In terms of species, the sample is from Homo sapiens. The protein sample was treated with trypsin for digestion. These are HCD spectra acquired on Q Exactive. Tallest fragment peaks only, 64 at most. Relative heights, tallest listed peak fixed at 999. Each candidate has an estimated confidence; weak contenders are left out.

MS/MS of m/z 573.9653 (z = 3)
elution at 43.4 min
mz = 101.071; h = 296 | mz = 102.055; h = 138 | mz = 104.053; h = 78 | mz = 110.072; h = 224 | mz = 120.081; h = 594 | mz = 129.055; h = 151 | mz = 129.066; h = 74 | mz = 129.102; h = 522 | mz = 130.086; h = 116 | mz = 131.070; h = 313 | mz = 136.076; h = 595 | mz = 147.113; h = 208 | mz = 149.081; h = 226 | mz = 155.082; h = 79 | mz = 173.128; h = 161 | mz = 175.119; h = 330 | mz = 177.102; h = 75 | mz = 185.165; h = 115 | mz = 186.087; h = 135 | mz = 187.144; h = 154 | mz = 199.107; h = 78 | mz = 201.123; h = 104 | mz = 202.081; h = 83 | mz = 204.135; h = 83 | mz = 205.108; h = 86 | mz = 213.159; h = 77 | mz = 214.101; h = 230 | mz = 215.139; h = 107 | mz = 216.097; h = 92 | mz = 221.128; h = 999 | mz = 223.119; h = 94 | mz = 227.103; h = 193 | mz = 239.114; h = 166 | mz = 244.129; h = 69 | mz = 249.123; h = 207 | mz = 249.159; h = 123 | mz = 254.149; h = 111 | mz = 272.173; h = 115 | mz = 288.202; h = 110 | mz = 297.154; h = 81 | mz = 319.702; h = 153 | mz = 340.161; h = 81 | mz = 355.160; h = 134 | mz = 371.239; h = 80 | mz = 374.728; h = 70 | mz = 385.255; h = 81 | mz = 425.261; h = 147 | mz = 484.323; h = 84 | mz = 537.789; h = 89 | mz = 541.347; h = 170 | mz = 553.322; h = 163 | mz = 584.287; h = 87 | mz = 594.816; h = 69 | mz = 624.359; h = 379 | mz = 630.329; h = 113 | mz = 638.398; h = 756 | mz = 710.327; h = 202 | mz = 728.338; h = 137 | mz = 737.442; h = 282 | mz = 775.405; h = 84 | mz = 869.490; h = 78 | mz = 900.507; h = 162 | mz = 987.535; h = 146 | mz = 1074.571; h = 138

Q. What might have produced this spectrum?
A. THTMLGSPEQPGVIPR
Confidence: firm, 99%

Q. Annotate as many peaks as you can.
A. 638.40 y6, 175.12 y1, 101.07 immonium Q, 110.07 immonium H, 710.33 b7-H2O, 227.10 b4-H2O 2+, 541.35 y5, 239.11 b2, 319.70 y6 2+, 102.06 immonium E, 728.34 b7, 355.16 int(PEQ), 272.17 y2, 254.15 int(PGV), 584.29 b5, 484.32 y4, 385.26 y3, 340.16 b3, 104.05 immonium M

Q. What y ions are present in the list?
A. y1, y2, y3, y4, y5 and y6.

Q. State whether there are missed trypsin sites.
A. None were missed.

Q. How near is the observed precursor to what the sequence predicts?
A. Theoretical m/z = 573.9664, thus error = -1.9 ppm.

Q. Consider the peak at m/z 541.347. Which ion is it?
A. It is y5 at m/z 541.347: the last 5 residues (GVIPR), charge 1+.